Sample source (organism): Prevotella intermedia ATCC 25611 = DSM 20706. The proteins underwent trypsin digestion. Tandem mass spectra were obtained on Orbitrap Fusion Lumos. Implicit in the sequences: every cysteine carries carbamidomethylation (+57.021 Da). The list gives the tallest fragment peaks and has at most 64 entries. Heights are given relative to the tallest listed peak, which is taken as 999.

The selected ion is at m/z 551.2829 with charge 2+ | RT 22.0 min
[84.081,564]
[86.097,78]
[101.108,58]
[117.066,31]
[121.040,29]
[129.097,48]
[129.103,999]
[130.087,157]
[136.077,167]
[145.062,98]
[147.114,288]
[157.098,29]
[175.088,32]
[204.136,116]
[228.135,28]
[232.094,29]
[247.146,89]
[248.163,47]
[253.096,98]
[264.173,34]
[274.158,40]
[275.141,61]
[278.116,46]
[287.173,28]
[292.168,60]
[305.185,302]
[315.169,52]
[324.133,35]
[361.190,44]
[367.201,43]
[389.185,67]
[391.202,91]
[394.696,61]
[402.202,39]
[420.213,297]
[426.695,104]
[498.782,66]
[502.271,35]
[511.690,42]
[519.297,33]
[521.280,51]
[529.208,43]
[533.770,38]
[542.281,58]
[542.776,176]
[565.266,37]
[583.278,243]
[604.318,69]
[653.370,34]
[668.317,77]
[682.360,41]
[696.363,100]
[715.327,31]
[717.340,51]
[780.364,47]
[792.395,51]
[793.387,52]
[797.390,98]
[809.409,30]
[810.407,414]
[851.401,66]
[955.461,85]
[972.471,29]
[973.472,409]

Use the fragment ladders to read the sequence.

Precursor: m/z 551.2829; charge: 2+; neutral mass: 1100.551 Da.

With water plus a proton (19.018) as the starting point, the y ladder from the C-terminus reads:
y1 147.114: +128.096 = K
y2 248.163: +101.049 = T
y3 305.185: +57.022 = G
y4 420.213: +115.028 = maybe D
y5 583.278: +163.065 = Y
y6 696.363: +113.085 = L/I
y7 810.407: +114.044 = N
y8 973.472: +163.065 = Y
Subtract the last y ion from the whole peptide (MH+): 128.09 = K

The b series is read from the N-terminus and starts from a proton (1.007):
b2 292.168: +291.161 = maybe K + Y; order not shown
b4 519.297: +227.129 = maybe A + R, or L/I + N, or Q + V; order not shown
b5 682.360: +163.063 = Y
b6 797.390: +115.030 = maybe D
b8 955.461: +158.071 = maybe A + S, or G + T; order not shown
What is left from the last b ion to MH+ less water: 128.09 = K

That gives KYNLY<115.030>GTK; these steps do not settle the rest. I and L are not distinguished.

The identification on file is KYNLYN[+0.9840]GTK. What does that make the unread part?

N[+0.9840] accounts for the 115.030 gap (calc. 115.027).
Calculated mass 1100.550 Da; observed 1100.551 Da.

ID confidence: 99%
Fragment annotation: 147.114 = y1 +K; 248.163 = y2 +T; 305.185 = y3 +G; 420.213 = y4 +N[+0.9840]; 583.278 = y5 +Y; 696.363 = y6 +L; 810.407 = y7 +N; 973.472 = y8 +Y; 292.168 = b2 +KY; 519.297 = b4 +NL; 682.360 = b5 +Y; 797.390 = b6 +N[+0.9840]; 955.461 = b8 +GT; 129.103 = y1-18; 130.087 = y1-17; 287.173 = y3-18; 402.202 = y4-18; 565.266 = y5-18; 792.395 = y7-18; 793.387 = y7-17; 274.158 = b2-18; 275.141 = b2-17; 389.185 = b3-17; 502.271 = b4-17; 780.364 = b6-17; 101.108 = a1; 264.173 = a2; 542.281 = p-18(2+); 542.776 = p-17(2+); 228.135 = int(NL); 278.116 = int(YN); 391.202 = int(YNL); 84.081 = imm K-17; 86.097 = imm L/I; 136.077 = imm Y